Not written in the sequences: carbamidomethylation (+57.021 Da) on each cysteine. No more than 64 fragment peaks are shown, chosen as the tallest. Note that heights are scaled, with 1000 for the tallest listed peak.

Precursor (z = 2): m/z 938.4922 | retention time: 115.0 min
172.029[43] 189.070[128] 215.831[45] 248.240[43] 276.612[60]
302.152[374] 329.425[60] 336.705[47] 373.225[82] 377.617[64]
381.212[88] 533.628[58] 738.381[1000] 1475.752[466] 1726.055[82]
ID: MGLVPPGTQMEQLLYAK
Certainty: 90%
Molecular formula: C84H138N20O24S2
Error: +3.4 ppm
Backbone bonds with an ion: 4 of 16
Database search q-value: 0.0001
Observed mass: 1874.970 Da
Order not fixed by the main ion series: M1-G2, P5-L14, Y15-K17
Labelled peaks:
m/z 381.212: y3 +YAK
m/z 1475.752: y13
m/z 738.381: y13^2
m/z 189.070: b2 +MG
m/z 302.152: b3 +L

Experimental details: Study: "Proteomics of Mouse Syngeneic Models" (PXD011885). Taxon: Mus musculus. Sample conditions: strain: 4T1; tumor type: breast cancer; extract: membrane-enriched fraction. Cleavage enzyme: trypsin. Instrument used: Q Exactive. Fragmentation used: HCD.